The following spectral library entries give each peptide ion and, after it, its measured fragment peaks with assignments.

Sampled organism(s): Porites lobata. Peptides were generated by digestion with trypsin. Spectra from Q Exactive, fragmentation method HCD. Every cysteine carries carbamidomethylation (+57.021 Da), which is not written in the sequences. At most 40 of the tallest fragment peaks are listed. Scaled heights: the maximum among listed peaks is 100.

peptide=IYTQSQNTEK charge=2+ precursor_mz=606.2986
  [249.160, 100] <a2>
  [86.097, 81] <imm(L/I)>
  [136.076, 79] <imm(Y)>
  [935.442, 62] <y8>
  [277.155, 37] <b2>
  [706.336, 36] <y6>
  [147.113, 20] <y1>
  [540.751, 20] <y9-18^2>
  [329.182, 20]
  [216.098, 18] <internal-QS>
  [459.220, 17] <y8-18^2>
  [230.113, 17] <internal-TQ>
  [834.395, 16] <y7>
  [217.082, 12]
  [129.102, 12] <y1-18>
  [278.153, 11]
  [364.135, 10]
  [817.368, 10]
  [1098.509, 10] <y9>
  [491.247, 9] <y4>
  [307.143, 9]
  [265.118, 9] <internal-YT>
  [597.292, 9] <precursor-18^2>
  [130.086, 7] <y1-17>
  [148.061, 7]
  [97.394, 6]
  [619.302, 6] <y5>
  [391.238, 6]
  [243.134, 6]
  [101.071, 6] <imm(Q)>
  [258.145, 6] <y2-18>
  [829.440, 5]
  [237.123, 5] <internal-YT-28>
  [378.202, 5] <b3>
  [918.418, 5]
  [917.429, 5] <y8-18>
  [225.123, 5]
  [84.081, 5] <imm(K-17)>
  [84.045, 5] <imm(E-18)>
  [346.208, 4]
ID confidence: 0.99

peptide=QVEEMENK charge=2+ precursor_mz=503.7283
  [129.102, 100] <y1-18>
  [86.097, 88]
  [147.113, 66] <y1>
  [274.187, 64]
  [183.113, 63]
  [84.081, 61] <imm(K-17)>
  [244.093, 48]
  [175.119, 38]
  [494.724, 38] <precursor-18^2>
  [260.197, 35]
  [381.676, 31]
  [485.273, 30]
  [102.055, 28] <imm(E)>
  [200.139, 27] <a2>
  [70.066, 27]
  [261.156, 27] <y2>
  [199.180, 26]
  [130.086, 25] <y1-17>
  [72.081, 23] <imm(V)>
  [84.045, 21] <imm(E-18)>
  [411.248, 20]
  [182.129, 19]
  [779.323, 17] <y6>
  [226.118, 16]
  [217.082, 15]
  [521.239, 15] <y4>
  [211.108, 15] <b2-17>
  [101.071, 15] <a1>
  [262.140, 14]
  [486.255, 14]
  [259.093, 12]
  [357.176, 12] <b3>
  [210.123, 12] <b2-18>
  [241.082, 12]
  [390.198, 10] <y3>
  [251.068, 10]
  [255.145, 10]
  [372.188, 9] <y3-18>
  [339.166, 9] <b3-18>
  [276.154, 9]
ID confidence: 0.99